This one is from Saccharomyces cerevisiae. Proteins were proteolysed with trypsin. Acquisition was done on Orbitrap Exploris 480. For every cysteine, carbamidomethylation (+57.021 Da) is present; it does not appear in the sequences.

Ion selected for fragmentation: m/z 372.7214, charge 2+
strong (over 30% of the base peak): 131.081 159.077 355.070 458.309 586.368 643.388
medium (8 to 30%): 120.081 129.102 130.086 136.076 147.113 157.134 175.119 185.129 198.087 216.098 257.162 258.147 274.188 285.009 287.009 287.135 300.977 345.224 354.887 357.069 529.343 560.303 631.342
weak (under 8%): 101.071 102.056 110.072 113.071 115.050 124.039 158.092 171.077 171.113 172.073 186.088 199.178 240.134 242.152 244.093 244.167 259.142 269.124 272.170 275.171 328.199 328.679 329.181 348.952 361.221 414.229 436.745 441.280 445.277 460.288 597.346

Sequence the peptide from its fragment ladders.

Charge 2+ and m/z 372.7214 put the neutral mass of the precursor at 743.428 Da.

For the y series, read from the C-terminus and start from water plus a proton (19.018):
y1 175.119: +156.101 = R
y2 274.188: +99.069 = V
y3 345.224: +71.036 = A
y4 458.309: +113.085 = L/I
y5 529.343: +71.034 = A
y6 586.368: +57.025 = G
y7 643.388: +57.020 = G
Interval from the last y ion to the full peptide (MH+): 101.05 = T

The b ions, taken from the N-terminus, build up from a proton (1.007):
b2 159.077: +158.070 = a gap, perhaps A + S, or G + T
b3 216.098: +57.021 = G
b4 287.135: +71.037 = A

Peptide match TGGALAVR; calc. mass 743.429 Da. The ladders do not distinguish L from I.

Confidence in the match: near certain, 99%
Fragment annotation: y1 175.119, y2 274.188, y3 345.224, y4 458.309, y5 529.343, y6 586.368, y7 643.388, b2 159.077, b3 216.098, b4 287.135, y1-NH3 158.092, y2-NH3 257.162, y3-NH3 328.199, y4-NH3 441.280, b3-H2O 198.087, b4-H2O 269.124, a2 131.081, a4 259.142, GG internal 115.050, AL-CO internal 157.134, AV internal 171.113, AL internal 185.129, GGA internal 186.088, GAL internal 242.152